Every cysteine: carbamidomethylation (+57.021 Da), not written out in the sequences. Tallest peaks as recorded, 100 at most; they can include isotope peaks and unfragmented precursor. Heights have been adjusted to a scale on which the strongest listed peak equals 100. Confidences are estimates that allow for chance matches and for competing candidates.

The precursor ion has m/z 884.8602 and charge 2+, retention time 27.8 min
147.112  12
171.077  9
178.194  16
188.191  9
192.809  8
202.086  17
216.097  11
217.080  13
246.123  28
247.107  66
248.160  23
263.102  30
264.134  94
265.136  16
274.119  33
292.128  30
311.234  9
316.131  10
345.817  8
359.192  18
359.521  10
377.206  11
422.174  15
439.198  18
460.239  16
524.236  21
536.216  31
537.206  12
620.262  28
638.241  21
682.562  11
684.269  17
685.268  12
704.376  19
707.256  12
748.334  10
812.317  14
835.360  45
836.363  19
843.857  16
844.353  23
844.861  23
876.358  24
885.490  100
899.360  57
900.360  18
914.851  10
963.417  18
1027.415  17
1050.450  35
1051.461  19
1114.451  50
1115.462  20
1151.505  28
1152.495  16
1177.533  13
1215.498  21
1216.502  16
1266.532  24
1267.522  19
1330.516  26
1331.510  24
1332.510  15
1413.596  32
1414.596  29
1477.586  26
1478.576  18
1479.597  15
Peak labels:
147.112  y1 +K
248.160  y2 +T
377.206  y3 +E
524.236  y4 +M[Oxidation]
684.269  y5 +C
812.317  y6 +Q
899.360  y7 +S
1027.415  y8 +Q
1114.451  y9 +S
1215.498  y10 +T
1330.516  y11 +D
1477.586  y12 +F
292.128  b2 +QY
439.198  b3 +F
359.192  y3-H2O
460.239  y4-CH4SO
835.360  y7-CH4SO
963.417  y8-CH4SO
1050.450  y9-CH4SO
1151.505  y10-CH4SO
1413.596  y12-CH4SO
274.119  b2-H2O
422.174  b3-NH3
536.216  b4-H2O
537.206  b4-NH3
638.241  b5-NH3
264.134  a2
876.358  precursor-NH3++
216.097  int. SQ
217.080  int. DT
263.102  int. FD
265.136  a2 M+1
685.268  y5 M+1
836.363  y7-CH4SO M+1
900.360  y7 M+1
1051.461  y9-CH4SO M+1
1115.462  y9 M+1
1216.502  y10 M+1
1331.510  y11 M+1
1332.510  y11 M+2
1414.596  y12-CH4SO M+1
Candidate sequences:
- QYFDTSQSQCM[Oxidation]ETK (very high)
PTMs: oxidation on M11
Elemental formula: C72H109N19O29S2
Mass error: -1.2 ppm
Backbone bonds with an ion: 12 of 13
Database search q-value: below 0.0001
Measured neutral mass: 1767.706 Da

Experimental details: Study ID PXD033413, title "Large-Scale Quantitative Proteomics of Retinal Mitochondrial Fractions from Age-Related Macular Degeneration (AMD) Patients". This sample is of Homo sapiens origin. The sample: material: retinal pigment epithelium, organelle-enriched fraction; clinical group: early AMD (Minnesota Grading System stage 2). Proteolysis was carried out with trypsin. Spectra were acquired on Orbitrap Fusion Lumos.